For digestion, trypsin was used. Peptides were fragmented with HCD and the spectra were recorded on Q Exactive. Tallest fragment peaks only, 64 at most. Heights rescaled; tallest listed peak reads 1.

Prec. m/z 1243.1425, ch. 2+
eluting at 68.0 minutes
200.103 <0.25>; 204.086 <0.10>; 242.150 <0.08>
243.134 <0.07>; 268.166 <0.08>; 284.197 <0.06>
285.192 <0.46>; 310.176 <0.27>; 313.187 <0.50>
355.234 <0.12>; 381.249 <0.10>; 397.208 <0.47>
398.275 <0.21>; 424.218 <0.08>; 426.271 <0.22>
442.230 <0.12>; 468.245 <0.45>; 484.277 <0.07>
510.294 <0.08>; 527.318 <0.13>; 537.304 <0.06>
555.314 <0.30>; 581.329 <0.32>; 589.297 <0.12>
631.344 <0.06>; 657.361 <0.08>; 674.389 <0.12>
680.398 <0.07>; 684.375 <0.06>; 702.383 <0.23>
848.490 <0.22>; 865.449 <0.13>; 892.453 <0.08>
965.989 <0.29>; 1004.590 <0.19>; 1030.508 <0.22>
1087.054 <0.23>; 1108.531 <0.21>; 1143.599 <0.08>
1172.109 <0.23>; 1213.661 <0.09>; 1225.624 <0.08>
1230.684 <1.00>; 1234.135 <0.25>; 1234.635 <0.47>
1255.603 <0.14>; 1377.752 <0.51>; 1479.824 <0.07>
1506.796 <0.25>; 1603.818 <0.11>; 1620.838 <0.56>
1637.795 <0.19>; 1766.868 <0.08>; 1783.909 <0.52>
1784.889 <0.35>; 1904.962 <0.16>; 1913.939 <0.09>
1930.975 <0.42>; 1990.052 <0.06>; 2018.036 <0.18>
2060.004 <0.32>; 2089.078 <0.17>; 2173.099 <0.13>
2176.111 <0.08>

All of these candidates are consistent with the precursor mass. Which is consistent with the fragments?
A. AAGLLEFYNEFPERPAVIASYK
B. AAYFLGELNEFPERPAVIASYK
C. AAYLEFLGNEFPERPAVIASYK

Option A.

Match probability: 0.99
Peak labels: {"b3": 200.103, "internal AGL": 242.150, "internal LE": 243.134, "internal PAV": 268.166, "internal GLL": 284.197, "a4": 285.192, "y2": 310.176, "b4": 313.187, "internal AGLL": 355.234, "internal PAVI": 381.249, "y3": 397.208, "a5": 398.275, "b5": 426.271, "y4": 468.245, "a6": 527.318, "b6-H2O": 537.304, "b6": 555.314, "y5": 581.329, "a7": 674.389, "y6": 680.398, "b7-H2O": 684.375, "b7": 702.383, "y8": 848.490, "b8": 865.449, "y15^2": 892.453, "y16^2": 965.989, "y9": 1004.590, "y17^2": 1030.508, "y18^2": 1087.054, "b10": 1108.531, "y19^2": 1143.599, "y20^2": 1172.109, "y11-NH3": 1213.661, "y11": 1230.684, "p-H2O^2": 1234.135, "p-NH3^2": 1234.635, "b11": 1255.603, "y12": 1377.752, "y13": 1506.796, "y14-NH3": 1603.818, "y14": 1620.838, "b14": 1637.795, "y15-NH3": 1766.868, "y15": 1783.909, "b17": 1904.962, "y16-NH3": 1913.939, "y16": 1930.975, "a18": 1990.052, "b18": 2018.036, "y17": 2060.004, "b19": 2089.078, "y18": 2173.099, "b20": 2176.111}